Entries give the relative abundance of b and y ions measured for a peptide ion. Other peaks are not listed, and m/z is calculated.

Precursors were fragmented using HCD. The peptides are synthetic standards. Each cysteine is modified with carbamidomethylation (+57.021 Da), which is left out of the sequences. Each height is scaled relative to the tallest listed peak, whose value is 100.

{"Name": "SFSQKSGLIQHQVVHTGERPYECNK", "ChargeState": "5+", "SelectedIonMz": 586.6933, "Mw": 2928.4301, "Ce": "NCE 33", "peak_list": [[131.081, 10, "y2^2"], [147.113, 48, "y1"], [235.108, 100, "b2"], [261.156, 14, "y2"], [421.186, 18, "y3"], [464.210, 30, "y11^3"], [483.727, 12, "y7^2"], [576.759, 44, "y9^2"], [618.629, 98, "y15^3"], [627.283, 74, "y10^2"], [671.349, 28, "b12^2"], [695.812, 74, "y11^2"], [699.009, 17, "y17^3"], [720.883, 19, "b13^2"], [745.346, 49, "y12^2"], [755.711, 21, "y19^3"], [784.722, 85, "y20^3"], [794.880, 61, "y13^2"], [827.420, 58, "y21^3"], [835.431, 55, "b8"], [858.910, 43, "y14^2"], [927.439, 38, "y15^2"], [928.449, 19, "b24^3"], [1253.558, 17, "y10"]]}

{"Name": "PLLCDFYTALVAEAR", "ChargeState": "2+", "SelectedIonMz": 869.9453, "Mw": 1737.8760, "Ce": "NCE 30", "peak_list": [[175.119, 21, "y1"], [211.144, 100, "b2"], [246.156, 19, "y2"], [324.228, 33, "b3"], [446.236, 21, "y4"], [599.286, 29, "b5"], [830.473, 53, "y8"], [993.536, 53, "y9"], [1140.605, 42, "y10"], [1255.632, 37, "y11"], [1415.662, 63, "y12"], [1528.746, 32, "y13"]]}

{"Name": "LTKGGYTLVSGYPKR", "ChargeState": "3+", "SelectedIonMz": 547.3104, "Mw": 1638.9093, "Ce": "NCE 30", "peak_list": [[175.119, 9, "y1"], [200.637, 3, "y3^2"], [215.139, 8, "b2"], [282.169, 3, "y4^2"], [303.214, 1, "y2"], [310.674, 5, "b6^2"], [310.679, 5, "y5^2"], [343.234, 1, "b3"], [354.195, 23, "y6^2"], [361.198, 4, "b7^2"], [400.267, 27, "y3"], [403.730, 17, "y7^2"], [417.740, 4, "b8^2"], [457.277, 1, "b5"], [460.272, 2, "y8^2"], [467.274, 1, "b9^2"], [510.790, 5, "b10^2"], [510.795, 5, "y9^2"], [539.301, 1, "b11^2"], [563.330, 8, "y4"], [620.340, 46, "b6"], [620.352, 46, "y5"], [620.832, 3, "b12^2"], [620.838, 3, "y11^2"], [649.349, 18, "y12^2"], [707.383, 100, "y6"], [713.396, 27, "y13^2"], [721.388, 24, "b7"], [733.406, 1, "b14^2"], [763.920, 7, "y14^2"], [806.452, 30, "y7"], [834.472, 25, "b8"], [919.536, 4, "y8"], [933.540, 2, "b9"], [1020.572, 2, "b10"], [1020.584, 2, "y9"], [1077.594, 1, "b11"], [1240.657, 1, "b12"], [1240.668, 1, "y11"]]}

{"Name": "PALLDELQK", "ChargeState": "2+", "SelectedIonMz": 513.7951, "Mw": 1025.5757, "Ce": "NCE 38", "peak_list": [[147.113, 15, "y1"], [169.097, 100, "b2"], [259.153, 2, "y4^2"], [275.171, 22, "y2"], [282.181, 35, "b3"], [388.255, 20, "y3"], [395.265, 5, "b4"], [510.292, 9, "b5"], [517.298, 18, "y4"], [632.325, 22, "y5"], [639.335, 9, "b6"], [745.409, 27, "y6"], [752.419, 2, "b7"], [858.493, 27, "y7"], [929.530, 26, "y8"]]}

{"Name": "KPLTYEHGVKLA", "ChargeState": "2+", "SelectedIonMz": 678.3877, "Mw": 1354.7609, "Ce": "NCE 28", "peak_list": [[203.139, 6, "y2"], [226.155, 14, "b2"], [331.234, 29, "y3"], [339.239, 10, "b3"], [430.302, 2, "y4"], [440.287, 7, "b4"], [463.740, 19, "b8^2"], [487.324, 7, "y5"], [513.274, 29, "b9^2"], [577.322, 73, "b10^2"], [603.350, 3, "b5"], [614.340, 35, "y11^2"], [624.383, 10, "y6"], [633.864, 100, "b11^2"], [732.393, 8, "b6"], [753.425, 3, "y7"], [869.452, 11, "b7"], [916.489, 6, "y8"], [926.473, 6, "b8"], [1017.536, 14, "y9"], [1025.542, 38, "b9"], [1130.620, 14, "y10"], [1153.636, 3, "b10"], [1227.673, 25, "y11"]]}